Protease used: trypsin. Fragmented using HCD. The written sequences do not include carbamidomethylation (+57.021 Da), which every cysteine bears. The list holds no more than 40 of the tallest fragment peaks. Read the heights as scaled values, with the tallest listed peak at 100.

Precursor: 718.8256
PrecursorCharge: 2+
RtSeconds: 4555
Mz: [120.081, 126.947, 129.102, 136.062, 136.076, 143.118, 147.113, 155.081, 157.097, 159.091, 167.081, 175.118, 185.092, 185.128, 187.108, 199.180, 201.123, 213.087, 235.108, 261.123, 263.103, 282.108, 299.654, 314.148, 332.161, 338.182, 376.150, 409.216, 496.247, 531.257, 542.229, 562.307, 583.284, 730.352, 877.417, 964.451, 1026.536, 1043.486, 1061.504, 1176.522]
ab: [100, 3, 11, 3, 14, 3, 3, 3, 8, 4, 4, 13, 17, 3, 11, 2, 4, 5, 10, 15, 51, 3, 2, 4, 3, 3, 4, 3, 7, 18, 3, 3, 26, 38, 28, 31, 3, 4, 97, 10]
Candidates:
* (ac)-AFDPSFFSSAYR | 0.99
PTMs: acetylation on the N-terminus
Monoisotopic mass: 1435.6408 Da
Intensity explained: 90%
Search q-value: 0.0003
Order not shown by the fragments: A1-F2
Matched peaks: 175.12 -> y1, 338.18 -> y2, 409.22 -> y3, 496.25 -> y4, 583.28 -> y5, 730.35 -> y6, 877.42 -> y7, 964.45 -> y8, 1061.50 -> y9, 531.26 -> y9^2, 1176.52 -> y10, 261.12 -> b2, 376.15 -> b3, 1043.49 -> y9-H2O, 542.23 -> b5-H2O, 157.10 -> internal-PS-CO, 167.08 -> internal-PS-H2O, 185.09 -> internal-PS, 213.09 -> internal-DP, 235.11 -> internal-SF, 263.10 -> internal-FD, 314.15 -> internal-PSF-H2O, 332.16 -> internal-PSF, 120.08 -> imm. F, 136.08 -> imm. Y